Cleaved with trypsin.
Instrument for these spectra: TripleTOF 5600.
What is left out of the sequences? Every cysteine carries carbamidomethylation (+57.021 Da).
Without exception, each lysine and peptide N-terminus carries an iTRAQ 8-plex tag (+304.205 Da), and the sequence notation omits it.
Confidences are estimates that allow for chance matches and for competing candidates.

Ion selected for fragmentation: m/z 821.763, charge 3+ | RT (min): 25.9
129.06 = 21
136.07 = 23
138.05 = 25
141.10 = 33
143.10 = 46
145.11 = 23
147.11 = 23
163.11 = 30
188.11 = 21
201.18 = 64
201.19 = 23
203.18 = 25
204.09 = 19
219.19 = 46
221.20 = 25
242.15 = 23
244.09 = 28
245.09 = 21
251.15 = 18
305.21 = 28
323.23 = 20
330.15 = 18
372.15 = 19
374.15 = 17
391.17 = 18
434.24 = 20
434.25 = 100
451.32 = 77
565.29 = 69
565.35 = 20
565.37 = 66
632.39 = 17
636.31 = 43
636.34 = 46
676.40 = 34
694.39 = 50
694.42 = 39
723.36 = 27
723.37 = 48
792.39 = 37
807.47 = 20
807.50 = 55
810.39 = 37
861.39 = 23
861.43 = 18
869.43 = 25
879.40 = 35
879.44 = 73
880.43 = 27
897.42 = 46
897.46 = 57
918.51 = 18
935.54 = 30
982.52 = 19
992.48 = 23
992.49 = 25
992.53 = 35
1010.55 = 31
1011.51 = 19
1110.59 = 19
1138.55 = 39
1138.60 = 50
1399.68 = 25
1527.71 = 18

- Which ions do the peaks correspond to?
  434.25 = b1; 451.32 = y1; 565.29 = b2; 565.37 = y2; 807.50 = y4; 694.39 = y3; 897.42 = b6; 636.34 = b3; 1138.55 = b8; 810.39 = b5; 792.39 = b5-H2O; 879.40 = b6-H2O; 676.40 = y3-H2O; 935.54 = y5; 305.21 = tag ion; 723.36 = b4; 992.49 = b7-H2O; 1399.68 = b10; 869.43 = a6; 918.51 = y5-NH3

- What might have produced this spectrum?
  EMASSSLQFNEQLENK, very strong, 99%

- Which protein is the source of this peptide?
  starch synthase (Ahy_A10g047675, A0A445B339), residues 192 to 207.

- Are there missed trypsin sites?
  No missed cleavages.